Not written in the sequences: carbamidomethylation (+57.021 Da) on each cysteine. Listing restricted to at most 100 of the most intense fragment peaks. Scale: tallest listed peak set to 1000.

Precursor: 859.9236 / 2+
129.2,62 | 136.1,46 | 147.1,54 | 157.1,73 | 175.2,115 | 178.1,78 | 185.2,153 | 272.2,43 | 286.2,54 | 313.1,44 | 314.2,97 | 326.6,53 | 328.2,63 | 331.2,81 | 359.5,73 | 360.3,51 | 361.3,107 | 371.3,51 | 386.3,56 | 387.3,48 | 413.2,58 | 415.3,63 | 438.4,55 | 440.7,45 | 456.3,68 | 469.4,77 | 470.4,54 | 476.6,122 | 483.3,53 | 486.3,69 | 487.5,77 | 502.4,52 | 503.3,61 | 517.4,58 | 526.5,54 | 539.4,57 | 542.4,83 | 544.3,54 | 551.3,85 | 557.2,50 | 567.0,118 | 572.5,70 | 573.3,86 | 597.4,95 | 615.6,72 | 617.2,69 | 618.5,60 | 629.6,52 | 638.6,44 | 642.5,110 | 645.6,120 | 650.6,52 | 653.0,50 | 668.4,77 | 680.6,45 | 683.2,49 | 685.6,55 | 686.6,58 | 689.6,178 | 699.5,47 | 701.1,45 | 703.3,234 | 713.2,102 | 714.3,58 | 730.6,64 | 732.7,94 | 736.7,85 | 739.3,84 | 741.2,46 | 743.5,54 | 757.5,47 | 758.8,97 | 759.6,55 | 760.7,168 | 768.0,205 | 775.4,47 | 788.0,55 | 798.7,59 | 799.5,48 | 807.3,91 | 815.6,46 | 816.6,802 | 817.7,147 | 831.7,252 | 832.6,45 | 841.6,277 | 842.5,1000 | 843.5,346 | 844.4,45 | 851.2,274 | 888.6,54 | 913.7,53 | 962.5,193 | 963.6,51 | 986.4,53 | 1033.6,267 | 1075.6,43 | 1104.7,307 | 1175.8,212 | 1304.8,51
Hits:
1) LAETEAAAMAASDRPSK - near certain, 99%
Modified residues: none | Formula: C70H119N21O27S | Share of listed intensity explained: 34% | Precursor neutral mass: 1717.833 Da | Residues whose order the peaks leave open: L1-A2, S12-D13, P15-S16
Fragment annotation:
* 147.1 = y_1
* 331.2 = y_3
* 487.5 = y_4
* 689.6 = y_6
* 760.7 = y_7
* 831.7 = y_8
* 962.5 = y_9
* 1033.6 = y_10
* 1104.7 = y_11
* 1175.8 = y_12
* 1304.8 = y_13
* 768.0 = y_15^2+
* 185.2 = b_2
* 314.2 = b_3
* 415.3 = b_4
* 544.3 = b_5
* 615.6 = b_6
* 686.6 = b_7
* 757.5 = b_8
* 888.6 = b_9
* 129.2 = y_1-H2O
* 469.4 = y_4-H2O
* 526.5 = b_5-H2O
* 597.4 = b_6-H2O
* 668.4 = b_7-H2O
* 157.1 = a_2
* 286.2 = a_3
* 851.2 = precursor-H2O^2+
* 832.6 = y_8 iso1
* 963.6 = y_9 iso1

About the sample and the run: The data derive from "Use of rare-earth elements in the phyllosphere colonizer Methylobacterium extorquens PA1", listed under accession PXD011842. Sample species: Methylorubrum extorquens PA1. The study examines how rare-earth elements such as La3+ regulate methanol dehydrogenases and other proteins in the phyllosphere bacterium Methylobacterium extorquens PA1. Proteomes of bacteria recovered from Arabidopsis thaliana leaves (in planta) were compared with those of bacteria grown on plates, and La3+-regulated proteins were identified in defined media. Experimental condition: strain: PA1; material: bacterial cells. The proteins had been digested by trypsin. The peptide ions were fragmented by HCD; the mass spectrometer was Orbitrap Fusion. Fragment tolerance: 0.5 m/z.